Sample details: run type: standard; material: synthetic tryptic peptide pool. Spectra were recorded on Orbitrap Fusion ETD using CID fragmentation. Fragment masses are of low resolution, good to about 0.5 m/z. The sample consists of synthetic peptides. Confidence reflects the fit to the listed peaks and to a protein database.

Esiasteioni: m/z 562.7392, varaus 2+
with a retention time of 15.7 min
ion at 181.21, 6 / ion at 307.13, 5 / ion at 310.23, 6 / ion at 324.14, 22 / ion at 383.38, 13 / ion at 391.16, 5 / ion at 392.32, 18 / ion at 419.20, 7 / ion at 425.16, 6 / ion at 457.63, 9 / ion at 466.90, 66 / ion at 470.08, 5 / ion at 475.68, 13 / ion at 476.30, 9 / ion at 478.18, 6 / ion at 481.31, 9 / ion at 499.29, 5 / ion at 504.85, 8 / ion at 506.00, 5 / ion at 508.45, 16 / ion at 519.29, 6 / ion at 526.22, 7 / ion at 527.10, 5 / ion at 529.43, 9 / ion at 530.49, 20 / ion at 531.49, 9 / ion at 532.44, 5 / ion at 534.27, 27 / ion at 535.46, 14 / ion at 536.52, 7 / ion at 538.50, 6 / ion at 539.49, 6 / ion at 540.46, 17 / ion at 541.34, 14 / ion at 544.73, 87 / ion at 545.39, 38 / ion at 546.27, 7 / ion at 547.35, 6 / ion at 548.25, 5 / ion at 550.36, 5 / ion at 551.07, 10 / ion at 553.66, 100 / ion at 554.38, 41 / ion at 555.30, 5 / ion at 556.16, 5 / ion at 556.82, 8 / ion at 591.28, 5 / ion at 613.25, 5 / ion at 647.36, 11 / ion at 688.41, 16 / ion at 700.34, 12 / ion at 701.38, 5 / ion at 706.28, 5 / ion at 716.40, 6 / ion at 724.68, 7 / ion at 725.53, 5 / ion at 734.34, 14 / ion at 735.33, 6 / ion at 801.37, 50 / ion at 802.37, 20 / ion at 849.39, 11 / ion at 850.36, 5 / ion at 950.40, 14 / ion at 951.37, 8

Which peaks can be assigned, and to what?
419.20 is y3; 534.27 is y4; 647.36 is y5; 324.14 is y5++; 734.34 is y6; 849.39 is y7; 425.16 is y7++; 475.68 is y8++; 519.29 is y9++; 391.16 is b4; 478.18 is b5; 591.28 is b6; 706.28 is b7; 716.40 is y6-H2O; 466.90 is y8-H2O++; 950.40 is y8 or b9; 553.66 is prec-H2O++; 735.33 is y6 isotope; 850.36 is y7 isotope

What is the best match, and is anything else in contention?
SSTDSLDEDR
Match probability: 0.99